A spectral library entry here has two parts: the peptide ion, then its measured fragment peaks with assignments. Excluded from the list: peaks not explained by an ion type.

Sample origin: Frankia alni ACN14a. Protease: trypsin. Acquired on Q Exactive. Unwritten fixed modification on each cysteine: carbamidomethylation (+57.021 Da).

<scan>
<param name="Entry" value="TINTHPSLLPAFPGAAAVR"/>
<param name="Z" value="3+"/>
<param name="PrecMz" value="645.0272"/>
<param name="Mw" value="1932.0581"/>
<peak_list>
  <pt Mz="141.102" relInt="9" ann="internal PA-CO"/>
  <pt Mz="155.081" relInt="5" ann="internal PG"/>
  <pt Mz="158.093" relInt="2" ann="y1-NH3"/>
  <pt Mz="169.097" relInt="21" ann="internal PA"/>
  <pt Mz="175.119" relInt="12" ann="y1"/>
  <pt Mz="183.113" relInt="2" ann="internal SL-H2O"/>
  <pt Mz="183.149" relInt="2" ann="internal LP-CO"/>
  <pt Mz="187.144" relInt="10" ann="a2"/>
  <pt Mz="201.123" relInt="4" ann="internal SL"/>
  <pt Mz="211.144" relInt="2" ann="internal LP"/>
  <pt Mz="215.139" relInt="4" ann="b2"/>
  <pt Mz="226.119" relInt="5" ann="internal PGA"/>
  <pt Mz="297.156" relInt="3" ann="internal PGAA"/>
  <pt Mz="298.176" relInt="2" ann="internal PSL"/>
  <pt Mz="316.165" relInt="5" ann="internal PAF"/>
  <pt Mz="321.190" relInt="47" ann="y7++"/>
  <pt Mz="345.224" relInt="3" ann="y3"/>
  <pt Mz="353.157" relInt="2" ann="internal NTH"/>
  <pt Mz="368.193" relInt="5" ann="internal PGAAA"/>
  <pt Mz="394.724" relInt="5" ann="y8++"/>
  <pt Mz="416.261" relInt="6" ann="y4"/>
  <pt Mz="467.260" relInt="2" ann="internal PGAAAV"/>
  <pt Mz="478.768" relInt="3" ann="y10++"/>
  <pt Mz="487.298" relInt="8" ann="y5"/>
  <pt Mz="537.798" relInt="3" ann="b10++"/>
  <pt Mz="539.295" relInt="7" ann="a5"/>
  <pt Mz="544.320" relInt="33" ann="y6"/>
  <pt Mz="549.277" relInt="5" ann="b5-H2O"/>
  <pt Mz="567.289" relInt="12" ann="b5"/>
  <pt Mz="624.349" relInt="3" ann="y7-NH3"/>
  <pt Mz="641.373" relInt="100" ann="y7"/>
  <pt Mz="733.363" relInt="2" ann="b7-H2O"/>
  <pt Mz="751.369" relInt="4" ann="b7"/>
  <pt Mz="788.443" relInt="14" ann="y8"/>
  <pt Mz="836.462" relInt="5" ann="a8"/>
  <pt Mz="846.449" relInt="7" ann="b8-H2O"/>
  <pt Mz="859.479" relInt="7" ann="y9"/>
  <pt Mz="864.459" relInt="15" ann="b8"/>
  <pt Mz="949.550" relInt="4" ann="a9"/>
  <pt Mz="956.531" relInt="17" ann="y10"/>
  <pt Mz="959.534" relInt="4" ann="b9-H2O"/>
  <pt Mz="977.542" relInt="31" ann="b9"/>
  <pt Mz="1145.632" relInt="18" ann="b11"/>
  <pt Mz="1264.700" relInt="3" ann="a12"/>
  <pt Mz="1292.705" relInt="6" ann="b12"/>
</peak_list>
</scan>
Certainty: 99%

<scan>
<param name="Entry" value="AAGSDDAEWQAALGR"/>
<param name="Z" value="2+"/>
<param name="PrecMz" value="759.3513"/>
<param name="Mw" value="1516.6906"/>
<peak_list>
  <pt Mz="115.087" relInt="29" ann="a2"/>
  <pt Mz="143.082" relInt="44" ann="b2"/>
  <pt Mz="145.061" relInt="10" ann="internal GS"/>
  <pt Mz="159.092" relInt="6" ann="immonium W"/>
  <pt Mz="175.119" relInt="27" ann="y1"/>
  <pt Mz="187.071" relInt="6" ann="internal DA"/>
  <pt Mz="200.103" relInt="21" ann="b3"/>
  <pt Mz="232.141" relInt="92" ann="y2"/>
  <pt Mz="242.077" relInt="11" ann="internal GSD-H2O"/>
  <pt Mz="260.087" relInt="8" ann="internal GSD"/>
  <pt Mz="269.124" relInt="7" ann="b4-H2O"/>
  <pt Mz="287.136" relInt="8" ann="b4"/>
  <pt Mz="318.092" relInt="7" ann="internal SDD"/>
  <pt Mz="331.125" relInt="9" ann="internal AGSD"/>
  <pt Mz="345.225" relInt="30" ann="y3"/>
  <pt Mz="375.114" relInt="13" ann="internal GSDD"/>
  <pt Mz="384.151" relInt="7" ann="b5-H2O"/>
  <pt Mz="402.161" relInt="6" ann="b5"/>
  <pt Mz="416.262" relInt="40" ann="y4"/>
  <pt Mz="487.299" relInt="55" ann="y5"/>
  <pt Mz="499.177" relInt="13" ann="b6-H2O"/>
  <pt Mz="570.212" relInt="7" ann="b7-H2O"/>
  <pt Mz="598.335" relInt="11" ann="y6-NH3"/>
  <pt Mz="615.358" relInt="59" ann="y6"/>
  <pt Mz="699.255" relInt="6" ann="b8-H2O"/>
  <pt Mz="717.271" relInt="7" ann="b8"/>
  <pt Mz="801.437" relInt="100" ann="y7"/>
  <pt Mz="912.465" relInt="9" ann="y8-H2O"/>
  <pt Mz="930.475" relInt="87" ann="y8"/>
  <pt Mz="1001.510" relInt="83" ann="y9"/>
  <pt Mz="1116.546" relInt="30" ann="y10"/>
  <pt Mz="1231.571" relInt="28" ann="y11"/>
  <pt Mz="1318.605" relInt="10" ann="y12"/>
  <pt Mz="1375.630" relInt="19" ann="y13"/>
</peak_list>
</scan>
Certainty: 99%